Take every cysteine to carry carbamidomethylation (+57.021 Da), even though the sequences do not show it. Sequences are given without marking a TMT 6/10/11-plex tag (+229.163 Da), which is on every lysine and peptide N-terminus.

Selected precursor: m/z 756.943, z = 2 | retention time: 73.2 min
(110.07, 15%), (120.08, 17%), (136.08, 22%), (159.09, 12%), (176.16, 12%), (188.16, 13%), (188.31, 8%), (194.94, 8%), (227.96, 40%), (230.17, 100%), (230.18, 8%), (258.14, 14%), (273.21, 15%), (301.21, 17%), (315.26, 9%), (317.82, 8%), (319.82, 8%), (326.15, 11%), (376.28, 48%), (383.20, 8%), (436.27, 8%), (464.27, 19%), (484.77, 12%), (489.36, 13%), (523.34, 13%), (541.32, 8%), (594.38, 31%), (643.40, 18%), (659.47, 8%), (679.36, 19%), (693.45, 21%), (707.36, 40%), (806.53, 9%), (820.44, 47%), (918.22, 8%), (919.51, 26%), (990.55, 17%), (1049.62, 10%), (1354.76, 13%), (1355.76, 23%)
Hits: {"AYNELVAFK": "99%"}
PTMs: only the fixed ones
Chemical formula: C66[13C]8H115N13[15N]2O18
Theoretical neutral mass: 1511.8754 Da
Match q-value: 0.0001
Species: Drosophila melanogaster
Peaks accounted for: imm F at 120.08, imm Y at 136.08, tag ion at 230.17, a1 at 273.21, b1 at 301.21, y1 at 376.28, a2 at 436.27, b2 at 464.27, y2 at 523.34, y3 at 594.38, a4 at 679.36, y4 at 693.45, b4 at 707.36, y5 at 806.53, b5 at 820.44, b6 at 919.51, b7 at 990.55, y7 at 1049.62

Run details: Sampled organism(s): Drosophila melanogaster. Experimental condition: material: embryos; time: 18-24 h after egg laying; extract: anti-HA immunoprecipitation; mixed conditions: BRWD3-HA IP and Oregon-R control IP, 3 replicates each. Proteins were proteolysed with trypsin. The measurements used Orbitrap Fusion as the mass spectrometer and HCD for fragmentation.